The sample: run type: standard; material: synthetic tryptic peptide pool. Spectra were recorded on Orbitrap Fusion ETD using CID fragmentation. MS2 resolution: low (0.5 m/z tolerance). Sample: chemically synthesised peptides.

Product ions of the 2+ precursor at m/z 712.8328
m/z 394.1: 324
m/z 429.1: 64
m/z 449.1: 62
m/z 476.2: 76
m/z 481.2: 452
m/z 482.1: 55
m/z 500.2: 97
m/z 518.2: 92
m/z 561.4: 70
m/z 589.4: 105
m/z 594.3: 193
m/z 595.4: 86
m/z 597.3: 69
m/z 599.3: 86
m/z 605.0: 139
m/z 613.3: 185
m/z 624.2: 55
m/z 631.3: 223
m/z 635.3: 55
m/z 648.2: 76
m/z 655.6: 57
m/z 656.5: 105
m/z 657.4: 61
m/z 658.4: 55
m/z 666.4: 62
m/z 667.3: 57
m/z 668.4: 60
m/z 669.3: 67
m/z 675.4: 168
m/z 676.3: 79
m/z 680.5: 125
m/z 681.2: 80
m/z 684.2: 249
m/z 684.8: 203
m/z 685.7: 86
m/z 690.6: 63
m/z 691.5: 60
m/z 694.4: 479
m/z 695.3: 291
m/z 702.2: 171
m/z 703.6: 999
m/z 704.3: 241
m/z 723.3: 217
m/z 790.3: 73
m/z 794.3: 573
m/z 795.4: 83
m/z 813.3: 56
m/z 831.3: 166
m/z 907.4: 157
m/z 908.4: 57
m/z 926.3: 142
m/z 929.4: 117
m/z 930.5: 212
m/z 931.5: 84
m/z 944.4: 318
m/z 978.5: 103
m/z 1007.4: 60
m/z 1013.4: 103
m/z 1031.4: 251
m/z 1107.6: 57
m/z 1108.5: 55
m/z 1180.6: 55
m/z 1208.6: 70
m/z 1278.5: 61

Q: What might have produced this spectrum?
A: SETEAIAELSC[Carbamidomethyl]SK
Confidence: 99%

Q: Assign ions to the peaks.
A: 703.6 -> precursor-H2O^2+; 794.3 -> y7; 481.2 -> y4; 394.1 -> y3; 944.4 -> b9; 1031.4 -> b10; 684.2 -> b7-H2O; 631.3 -> b6; 723.3 -> y6; 594.3 -> y5; 613.3 -> b6-H2O; 702.2 -> b7; 831.3 -> b8; 907.4 -> y8; 926.3 -> b9-H2O; 605.0 -> y11^2+; 1013.4 -> b10-H2O; 978.5 -> y9; 500.2 -> b5-H2O; 518.2 -> b5; 595.4 -> y5 isotope; 795.4 -> y7 isotope; 1208.6 -> y11; 669.3 -> y12^2+; 429.1 -> b4-H2O; 1278.5 -> b12; 908.4 -> y8 isotope; 1107.6 -> y10; 813.3 -> b8-H2O; 482.1 -> y4 isotope

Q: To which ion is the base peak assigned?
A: m/z 703.6 is precursor-H2O^2+: the whole peptide after loss of water.

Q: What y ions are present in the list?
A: y3, y4, y5, y6, y7, y8, y9, y10, y11 and y12.

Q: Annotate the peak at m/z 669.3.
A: The peak at m/z 669.3 is the ion y12^2+, which here means the last 12 residues (ETEAIAELSCSK), charge 2+.